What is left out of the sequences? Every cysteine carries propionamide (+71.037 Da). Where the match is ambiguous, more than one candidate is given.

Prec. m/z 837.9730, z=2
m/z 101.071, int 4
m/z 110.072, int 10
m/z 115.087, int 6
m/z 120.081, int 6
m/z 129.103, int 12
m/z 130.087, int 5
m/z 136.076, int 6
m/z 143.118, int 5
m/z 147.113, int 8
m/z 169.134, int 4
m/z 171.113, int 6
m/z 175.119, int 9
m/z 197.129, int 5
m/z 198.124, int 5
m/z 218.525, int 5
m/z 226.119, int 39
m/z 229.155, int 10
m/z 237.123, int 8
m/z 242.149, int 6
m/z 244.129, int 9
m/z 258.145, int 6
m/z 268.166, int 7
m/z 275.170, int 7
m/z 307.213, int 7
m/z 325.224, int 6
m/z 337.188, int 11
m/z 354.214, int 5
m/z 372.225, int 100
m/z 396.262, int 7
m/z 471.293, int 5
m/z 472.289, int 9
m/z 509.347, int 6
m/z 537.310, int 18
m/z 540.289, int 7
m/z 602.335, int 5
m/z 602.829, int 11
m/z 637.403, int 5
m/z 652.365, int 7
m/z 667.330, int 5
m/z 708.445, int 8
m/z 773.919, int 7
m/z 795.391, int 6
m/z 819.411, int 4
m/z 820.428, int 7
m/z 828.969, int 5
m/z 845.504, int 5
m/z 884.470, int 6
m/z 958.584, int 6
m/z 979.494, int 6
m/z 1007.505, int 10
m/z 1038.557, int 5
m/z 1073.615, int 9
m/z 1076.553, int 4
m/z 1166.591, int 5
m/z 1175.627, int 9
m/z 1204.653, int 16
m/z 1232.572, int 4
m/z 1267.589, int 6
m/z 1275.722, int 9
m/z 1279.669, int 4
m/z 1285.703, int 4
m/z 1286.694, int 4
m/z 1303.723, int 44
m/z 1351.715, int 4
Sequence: KPVALQAHLDMVPQK
Estimated confidence: confident, 99%
PTMs: none
Theoretical neutral mass: 1673.9287 Da
Mass error: +1.6 ppm
Share of listed intensity explained: 72%
Bond coverage: 13 of 14
Measured neutral mass: 1673.931 Da
Matched peaks: 101.071 Q immonium; 110.072 H immonium; 129.103 y1-H2O+; 130.087 y1-NH3+; 143.118 int. VA-CO; 147.113 y1+; 169.134 int. PV-CO; 171.113 int. VA; 197.129 int. PV; 198.124 int. PQ-CO; 226.119 int. PQ; 242.149 int. LQ; 258.145 y2-NH3+; 268.166 int. PVA; 275.170 y2+; 307.213 b3-H2O+; 325.224 b3+; 354.214 y3-H2O+; 372.225 y3+; 396.262 b4+; 471.293 y4+; 509.347 b5+; 537.310 b10++; 602.335 y5+; 602.829 b11++; 637.403 b6+; 652.365 b12++; 708.445 b7+; 773.919 y14++; 828.969 prec-H2O++; 845.504 b8+; 958.584 b9+; 1073.615 b10+; 1166.591 y10+; 1204.653 b11+; 1275.722 a12+; 1285.703 b12-H2O+; 1286.694 b12-NH3+; 1303.723 b12+

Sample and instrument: Digested with trypsin. Spectrometer: Q Exactive.